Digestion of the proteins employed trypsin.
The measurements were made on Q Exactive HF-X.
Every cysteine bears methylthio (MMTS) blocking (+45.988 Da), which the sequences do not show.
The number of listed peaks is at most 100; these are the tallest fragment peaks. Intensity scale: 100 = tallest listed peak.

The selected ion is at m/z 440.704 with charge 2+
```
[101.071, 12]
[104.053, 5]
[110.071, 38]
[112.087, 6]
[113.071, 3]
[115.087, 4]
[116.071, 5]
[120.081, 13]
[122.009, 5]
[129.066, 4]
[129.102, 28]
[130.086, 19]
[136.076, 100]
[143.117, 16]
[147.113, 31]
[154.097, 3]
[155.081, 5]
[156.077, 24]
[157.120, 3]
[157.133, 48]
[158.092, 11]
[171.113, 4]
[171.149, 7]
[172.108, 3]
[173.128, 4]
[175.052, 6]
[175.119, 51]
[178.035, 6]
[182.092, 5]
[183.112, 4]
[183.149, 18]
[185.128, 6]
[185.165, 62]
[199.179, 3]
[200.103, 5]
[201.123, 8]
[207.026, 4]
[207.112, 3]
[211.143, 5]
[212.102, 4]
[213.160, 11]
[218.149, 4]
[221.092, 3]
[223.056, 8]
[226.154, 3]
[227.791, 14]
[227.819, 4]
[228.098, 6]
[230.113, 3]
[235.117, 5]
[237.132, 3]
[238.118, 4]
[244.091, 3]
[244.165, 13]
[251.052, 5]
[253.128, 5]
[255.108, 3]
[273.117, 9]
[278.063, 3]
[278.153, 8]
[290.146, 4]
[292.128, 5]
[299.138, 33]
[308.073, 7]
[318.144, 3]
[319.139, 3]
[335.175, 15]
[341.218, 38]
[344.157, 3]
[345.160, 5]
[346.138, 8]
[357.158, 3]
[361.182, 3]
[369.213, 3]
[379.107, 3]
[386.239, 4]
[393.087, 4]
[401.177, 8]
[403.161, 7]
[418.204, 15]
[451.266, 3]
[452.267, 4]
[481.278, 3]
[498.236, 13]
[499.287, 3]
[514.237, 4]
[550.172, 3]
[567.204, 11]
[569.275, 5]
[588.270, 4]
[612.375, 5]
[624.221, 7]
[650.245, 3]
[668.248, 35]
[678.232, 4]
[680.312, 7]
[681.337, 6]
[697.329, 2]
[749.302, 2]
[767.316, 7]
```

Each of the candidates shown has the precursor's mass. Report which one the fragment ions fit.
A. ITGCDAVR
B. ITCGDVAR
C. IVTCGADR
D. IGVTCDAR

Pick C, IVTCGADR. b and y ions matched: 2 for A, 2 for B, 8 for C and 4 for D.

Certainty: almost certain
Fragment matches: 112.09 = immonium R-NH3; 158.09 = y1-NH3+; 175.12 = y1+; 185.17 = a2+; 213.16 = b2+; 244.09 = GAD internal; 273.12 = y2-NH3+; 278.06 = CGA internal; 290.15 = y2+; 308.07 = TCG internal; 344.16 = y3-NH3+; 361.18 = y3+; 393.09 = CGAD internal; 401.18 = y4-NH3+; 418.20 = y4+; 550.17 = y5-NH3+; 567.20 = y5+; 650.25 = y6-H2O+; 668.25 = y6+; 749.30 = y7-H2O+; 767.32 = y7+